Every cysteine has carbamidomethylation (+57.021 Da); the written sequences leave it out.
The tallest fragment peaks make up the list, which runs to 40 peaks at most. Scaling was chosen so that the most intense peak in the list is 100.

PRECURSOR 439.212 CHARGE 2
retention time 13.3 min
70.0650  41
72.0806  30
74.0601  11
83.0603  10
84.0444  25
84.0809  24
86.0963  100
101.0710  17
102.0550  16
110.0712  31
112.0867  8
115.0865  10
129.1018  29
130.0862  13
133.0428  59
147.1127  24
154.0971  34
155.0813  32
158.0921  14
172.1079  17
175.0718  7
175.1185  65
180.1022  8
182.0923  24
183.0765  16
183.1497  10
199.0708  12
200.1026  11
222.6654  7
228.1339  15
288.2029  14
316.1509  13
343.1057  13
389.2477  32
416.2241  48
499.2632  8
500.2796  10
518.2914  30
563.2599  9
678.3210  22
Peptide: QACETLR
Assignment confidence: 99%
Modifications: only the fixed ones; Calculated monoisotopic mass: 876.4124 Da; Share of listed intensity explained: 55%; Bonds covered: 5 of 6; From protein: Peroxisomal targeting signal 1 receptor (PEX5, P50542); Location: 421-427; Organism: Homo sapiens; Order not fixed by the main ion series: Q1-A2
Peak assignments:
immonium L/I: 86.10
y1: 175.12
immonium C(cam): 133.04
y3: 389.25
y4: 518.29
immonium E-H2O: 84.04
b2-H2O: 182.09
y5: 678.32
a2: 172.11
a1: 101.07
immonium E: 102.06
b2-NH3: 183.08
y1-NH3: 158.09
y2: 288.20
b3-NH3: 343.11
b2: 200.10
immonium T: 74.06
y4-H2O: 500.28
immonium R-NH3: 112.09

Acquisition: The study covers Caenorhabditis elegans and Homo sapiens. Digested with trypsin. Tandem mass spectra were obtained on Q Exactive HF by means of HCD fragmentation.